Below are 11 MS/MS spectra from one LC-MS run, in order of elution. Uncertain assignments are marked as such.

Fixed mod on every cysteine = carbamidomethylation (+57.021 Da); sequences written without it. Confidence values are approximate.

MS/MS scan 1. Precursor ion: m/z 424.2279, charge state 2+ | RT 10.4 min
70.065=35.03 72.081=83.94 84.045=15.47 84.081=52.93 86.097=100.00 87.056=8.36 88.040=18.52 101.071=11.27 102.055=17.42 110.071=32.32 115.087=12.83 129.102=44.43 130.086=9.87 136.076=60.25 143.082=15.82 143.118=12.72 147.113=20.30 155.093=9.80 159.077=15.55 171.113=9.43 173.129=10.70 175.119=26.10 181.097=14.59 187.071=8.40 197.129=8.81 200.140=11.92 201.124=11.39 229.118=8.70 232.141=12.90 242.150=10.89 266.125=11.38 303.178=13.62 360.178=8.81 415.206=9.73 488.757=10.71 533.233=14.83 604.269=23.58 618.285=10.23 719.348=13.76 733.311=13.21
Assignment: KPFAGGDR
Confidence: 0.90
Theoretical neutral mass: 846.4348 Da | Bond coverage: 2 of 7 | Protein: Caskin-1 (Caskin1, Q6P9K8) | Neutral mass: 846.441 Da
Fragment ions: 175.119 [y1+] | 719.348 [y7+] | 360.178 [y7++] | 70.065 [immonium P] | 84.081 [immonium K-NH3] | 88.040 [immonium D]

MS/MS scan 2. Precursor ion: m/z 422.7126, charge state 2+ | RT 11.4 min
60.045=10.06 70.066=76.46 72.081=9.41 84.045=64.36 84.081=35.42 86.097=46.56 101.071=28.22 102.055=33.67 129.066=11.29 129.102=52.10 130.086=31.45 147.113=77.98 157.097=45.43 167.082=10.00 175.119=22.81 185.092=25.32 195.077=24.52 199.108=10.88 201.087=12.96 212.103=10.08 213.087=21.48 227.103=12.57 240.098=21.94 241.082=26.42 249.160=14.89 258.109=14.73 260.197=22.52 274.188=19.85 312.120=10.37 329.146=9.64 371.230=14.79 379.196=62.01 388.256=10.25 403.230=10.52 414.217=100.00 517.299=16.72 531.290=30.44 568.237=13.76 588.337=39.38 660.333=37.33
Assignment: SPEQEVR
Confidence: 0.99
Theoretical neutral mass: 843.4086 Da | Bond coverage: 6 of 6 | Protein: Microtubule-associated protein 1A (Map1a, Q9QYR6) | Neutral mass: 843.411 Da
Fragment ions: 175.119 [y1+] | 274.188 [y2+] | 403.230 [y3+] | 531.290 [y4+] | 660.333 [y5+] | 379.196 [y6++] | 185.092 [b2+] | 167.082 [b2-H2O+] | 60.045 [a1+] | 157.097 [a2+] | 70.066 [immonium P] | 72.081 [immonium V] | 84.045 [immonium E-H2O] | 101.071 [immonium Q] | 102.055 [immonium E]

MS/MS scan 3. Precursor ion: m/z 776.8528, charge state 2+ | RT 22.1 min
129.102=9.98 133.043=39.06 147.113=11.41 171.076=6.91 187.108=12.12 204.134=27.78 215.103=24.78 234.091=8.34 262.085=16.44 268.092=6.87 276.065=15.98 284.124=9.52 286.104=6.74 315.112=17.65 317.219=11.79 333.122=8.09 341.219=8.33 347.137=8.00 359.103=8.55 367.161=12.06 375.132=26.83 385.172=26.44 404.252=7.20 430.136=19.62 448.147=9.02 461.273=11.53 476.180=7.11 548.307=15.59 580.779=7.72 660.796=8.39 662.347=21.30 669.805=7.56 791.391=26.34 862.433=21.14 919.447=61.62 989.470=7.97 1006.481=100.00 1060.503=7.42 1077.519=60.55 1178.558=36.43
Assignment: VDCTASGAENSGSLGK
Confidence: 0.99
Theoretical neutral mass: 1551.6835 Da | Bond coverage: 14 of 15 | Protein: G protein-regulated inducer of neurite outgrowth 1 (Gprin1, Q3UNH4) | Neutral mass: 1551.691 Da
Fragment ions: 147.113 [y1+] | 204.134 [y2+] | 317.219 [y3+] | 404.252 [y4+] | 461.273 [y5+] | 548.307 [y6+] | 662.347 [y7+] | 791.391 [y8+] | 862.433 [y9+] | 919.447 [y10+] | 1006.481 [y11+] | 1077.519 [y12+] | 1178.558 [y13+] | 669.805 [y14++] | 215.103 [b2+] | 375.132 [b3+] | 476.180 [b4+] | 129.102 [y1-H2O+] | 1060.503 [y12-NH3+] | 580.779 [y13-H2O++] | 660.796 [y14-H2O++] | 187.108 [a2+] | 347.137 [a3+] | 234.091 [CT-CO internal] | 262.085 [CT internal] | 276.065 [DC internal] | 315.112 [CTA-H2O internal] | 333.122 [CTA internal] | 448.147 [DCTA internal] | 133.043 [immonium C(cam)]

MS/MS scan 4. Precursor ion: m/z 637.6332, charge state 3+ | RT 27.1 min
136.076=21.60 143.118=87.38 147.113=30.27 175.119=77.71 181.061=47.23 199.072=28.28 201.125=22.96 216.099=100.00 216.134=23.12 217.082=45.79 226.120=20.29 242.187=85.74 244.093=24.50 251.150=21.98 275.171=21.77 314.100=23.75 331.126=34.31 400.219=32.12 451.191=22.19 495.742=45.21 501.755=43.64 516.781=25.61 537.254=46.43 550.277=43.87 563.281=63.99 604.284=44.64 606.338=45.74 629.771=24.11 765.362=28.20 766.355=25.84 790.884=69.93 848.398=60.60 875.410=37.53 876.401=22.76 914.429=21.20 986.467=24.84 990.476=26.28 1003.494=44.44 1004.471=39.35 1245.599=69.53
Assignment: SQDPTHPSAPQEVTDSSK
Confidence: 0.90
Theoretical neutral mass: 1909.8654 Da | Bond coverage: 7 of 17 | Protein: Serine/threonine-protein phosphatase 6 regulatory subunit 1 (Ppp6r1, Q7TSI3) | Neutral mass: 1909.878 Da
Fragment ions: 147.113 [y1+] | 537.254 [y5+] | 765.362 [y7+] | 990.476 [y9+] | 495.742 [y9++] | 1245.599 [y12+] | 790.884 [y15++] | 848.398 [y16++] | 216.099 [b2+] | 331.126 [b3+] | 216.134 [y2-H2O+] | 875.410 [y8-H2O+] | 876.401 [y8-NH3+] | 199.072 [b2-NH3+] | 314.100 [b3-NH3+] | 629.771 [b12-NH3++] | 201.125 [VT internal] | 217.082 [TD internal] | 226.120 [PQ internal] | 244.093 [QD internal]

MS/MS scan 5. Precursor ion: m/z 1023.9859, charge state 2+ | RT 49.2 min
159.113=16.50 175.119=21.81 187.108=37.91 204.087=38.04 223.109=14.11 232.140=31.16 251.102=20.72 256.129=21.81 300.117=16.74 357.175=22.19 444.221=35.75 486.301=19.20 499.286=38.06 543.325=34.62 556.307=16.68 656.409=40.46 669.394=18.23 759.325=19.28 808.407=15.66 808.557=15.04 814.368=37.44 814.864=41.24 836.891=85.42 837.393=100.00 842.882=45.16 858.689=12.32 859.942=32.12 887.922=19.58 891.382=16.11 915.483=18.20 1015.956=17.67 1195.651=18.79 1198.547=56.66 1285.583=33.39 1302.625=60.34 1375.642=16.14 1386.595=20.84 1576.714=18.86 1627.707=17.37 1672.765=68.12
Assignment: SVSTPSDAGSQDSGDLGPLTR
Confidence: 0.90
Theoretical neutral mass: 2045.9502 Da | Bond coverage: 8 of 20 | Protein: Cytoplasmic dynein 1 intermediate chain 1 (Dync1i1, O88485) | Neutral mass: 2045.957 Da
Fragment ions: 175.119 [y1+] | 486.301 [y4+] | 543.325 [y5+] | 656.409 [y6+] | 915.483 [y9+] | 1302.625 [y13+] | 1672.765 [y17+] | 836.891 [y17++] | 187.108 [b2+] | 1285.583 [y13-NH3+] | 256.129 [b3-H2O+] | 357.175 [b4-H2O+] | 159.113 [a2+] | 300.117 [PSD internal] | 837.393 [y17++ isotope]

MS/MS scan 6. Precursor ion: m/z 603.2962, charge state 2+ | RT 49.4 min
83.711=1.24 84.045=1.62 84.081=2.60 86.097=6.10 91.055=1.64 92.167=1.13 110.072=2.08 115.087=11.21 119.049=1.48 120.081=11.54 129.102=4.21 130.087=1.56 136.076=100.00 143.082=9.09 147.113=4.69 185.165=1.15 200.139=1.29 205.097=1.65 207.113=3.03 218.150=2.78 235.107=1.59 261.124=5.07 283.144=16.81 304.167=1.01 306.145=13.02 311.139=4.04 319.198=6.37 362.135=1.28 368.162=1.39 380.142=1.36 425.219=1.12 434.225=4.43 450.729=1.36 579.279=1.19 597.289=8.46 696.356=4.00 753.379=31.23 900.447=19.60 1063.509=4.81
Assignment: AAYFGVYDTAK
Confidence: 0.99
Theoretical neutral mass: 1204.5764 Da | Bond coverage: 9 of 10 | Protein: ADP/ATP translocase 1 (Slc25a4, P48962) | Neutral mass: 1204.578 Da
Fragment ions: 147.113 [y1+] | 218.150 [y2+] | 319.198 [y3+] | 434.225 [y4+] | 597.289 [y5+] | 696.356 [y6+] | 753.379 [y7+] | 900.447 [y8+] | 450.729 [y8++] | 1063.509 [y9+] | 143.082 [b2+] | 306.145 [b3+] | 129.102 [y1-H2O+] | 130.087 [y1-NH3+] | 200.139 [y2-H2O+] | 579.279 [y5-H2O+] | 115.087 [a2+] | 205.097 [FG internal] | 207.113 [AY-CO internal] | 235.107 [AY internal] | 283.144 [YF-CO internal] | 304.167 [FGV internal] | 311.139 [YF internal] | 368.162 [YFG internal] | 84.081 [immonium K-NH3] | 120.081 [immonium F] | 136.076 [immonium Y]

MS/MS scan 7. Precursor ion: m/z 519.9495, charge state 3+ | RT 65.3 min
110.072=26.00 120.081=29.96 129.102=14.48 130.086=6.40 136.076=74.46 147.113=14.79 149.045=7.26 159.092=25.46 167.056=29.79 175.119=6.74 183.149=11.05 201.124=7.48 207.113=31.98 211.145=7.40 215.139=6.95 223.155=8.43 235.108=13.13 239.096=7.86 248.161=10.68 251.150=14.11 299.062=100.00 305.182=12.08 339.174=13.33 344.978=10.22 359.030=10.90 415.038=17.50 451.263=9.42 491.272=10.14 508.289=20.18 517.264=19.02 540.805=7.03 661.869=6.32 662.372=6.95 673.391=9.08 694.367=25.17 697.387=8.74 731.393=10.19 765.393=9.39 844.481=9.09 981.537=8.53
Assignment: HILSQEGVWGLYR
Confidence: 0.95
Theoretical neutral mass: 1556.8100 Da | Bond coverage: 6 of 12 | Protein: Mitochondrial adenyl nucleotide antiporter SLC25A23 (Slc25a23, Q6GQS1) | Neutral mass: 1556.827 Da
Fragment ions: 175.119 [y1+] | 508.289 [y4+] | 694.367 [y5+] | 251.150 [b2+] | 451.263 [b4+] | 765.393 [b7+] | 339.174 [y5-NH3++] | 517.264 [b9-NH3++] | 223.155 [a2+] | 110.072 [immonium H] | 136.076 [immonium Y] | 159.092 [immonium W]

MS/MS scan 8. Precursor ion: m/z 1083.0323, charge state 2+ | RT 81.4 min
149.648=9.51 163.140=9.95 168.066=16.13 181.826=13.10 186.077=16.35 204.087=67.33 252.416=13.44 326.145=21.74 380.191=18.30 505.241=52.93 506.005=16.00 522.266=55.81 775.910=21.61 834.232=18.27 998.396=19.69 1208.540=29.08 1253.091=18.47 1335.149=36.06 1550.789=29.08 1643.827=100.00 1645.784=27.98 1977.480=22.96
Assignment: GPGNPVPGPLAPLPDYMSEEK
Confidence: 0.60
Neutral mass: 2164.050 Da
Fragment ions: 998.396 [y8+] | 1208.540 [y10+] | 1643.827 [y15+] | 326.145 [b4+] | 522.266 [b6+] | 505.241 [b6-NH3+]

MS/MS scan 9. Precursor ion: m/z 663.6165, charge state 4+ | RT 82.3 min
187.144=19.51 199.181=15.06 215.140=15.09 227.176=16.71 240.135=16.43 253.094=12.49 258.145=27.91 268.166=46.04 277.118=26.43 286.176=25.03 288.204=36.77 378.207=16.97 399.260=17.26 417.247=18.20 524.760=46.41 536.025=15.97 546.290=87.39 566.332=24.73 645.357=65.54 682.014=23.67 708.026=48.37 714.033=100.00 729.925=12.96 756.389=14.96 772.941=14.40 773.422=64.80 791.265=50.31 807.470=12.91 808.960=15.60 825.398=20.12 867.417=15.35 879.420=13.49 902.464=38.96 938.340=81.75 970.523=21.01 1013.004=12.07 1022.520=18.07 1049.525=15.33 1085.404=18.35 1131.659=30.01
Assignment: not identified
Neutral mass: 2650.437 Da

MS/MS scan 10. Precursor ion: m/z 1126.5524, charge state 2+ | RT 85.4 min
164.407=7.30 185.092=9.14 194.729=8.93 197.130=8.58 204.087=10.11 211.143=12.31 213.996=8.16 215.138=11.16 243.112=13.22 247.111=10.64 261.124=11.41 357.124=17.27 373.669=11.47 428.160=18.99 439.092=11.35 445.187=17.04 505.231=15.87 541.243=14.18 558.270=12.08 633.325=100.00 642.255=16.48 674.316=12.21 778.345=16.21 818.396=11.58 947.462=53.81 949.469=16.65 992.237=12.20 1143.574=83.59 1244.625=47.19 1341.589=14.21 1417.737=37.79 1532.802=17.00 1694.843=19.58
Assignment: QNMAIYNPTMGVSVLPPYEK
Confidence: 0.90
Theoretical neutral mass: 2251.1017 Da | Bond coverage: 5 of 19 | Protein: Nectin-1 (Nectin1, Q9JKF6) | Neutral mass: 2251.090 Da
Fragment ions: 633.325 [y5+] | 1417.737 [y13+] | 1694.843 [y15+] | 243.112 [b2+] | 445.187 [b4+] | 558.270 [b5+] | 357.124 [b3-NH3+] | 428.160 [b4-NH3+] | 541.243 [b5-NH3+]

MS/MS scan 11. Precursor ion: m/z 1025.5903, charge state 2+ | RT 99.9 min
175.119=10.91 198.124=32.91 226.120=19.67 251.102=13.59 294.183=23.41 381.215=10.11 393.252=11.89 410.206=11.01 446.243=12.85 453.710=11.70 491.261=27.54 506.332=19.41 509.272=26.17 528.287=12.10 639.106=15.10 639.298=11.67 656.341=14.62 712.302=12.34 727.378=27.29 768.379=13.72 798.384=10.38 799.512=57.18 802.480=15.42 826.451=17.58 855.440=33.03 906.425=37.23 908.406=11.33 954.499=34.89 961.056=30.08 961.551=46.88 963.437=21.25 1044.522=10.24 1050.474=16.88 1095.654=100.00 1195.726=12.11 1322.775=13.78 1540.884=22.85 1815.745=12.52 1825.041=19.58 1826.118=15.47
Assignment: no confident match
Neutral mass: 2049.166 Da

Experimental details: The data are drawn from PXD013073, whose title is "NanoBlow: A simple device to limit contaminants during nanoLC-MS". Sample origin: Mus musculus. The study tests a simple gas-curtain device (NanoBlow) that keeps contaminant ions out of the mass spectrometer inlet during nanoLC-MS. A mouse brain tryptic digest was injected repeatedly at two peptide loads to follow contaminant build-up and peptide identifications over many injections. The sample: material: brain tryptic digest; dose: 100 ng peptide injected. Proteins were cut into peptides with trypsin. Tandem mass spectra were obtained on Q Exactive by means of HCD fragmentation.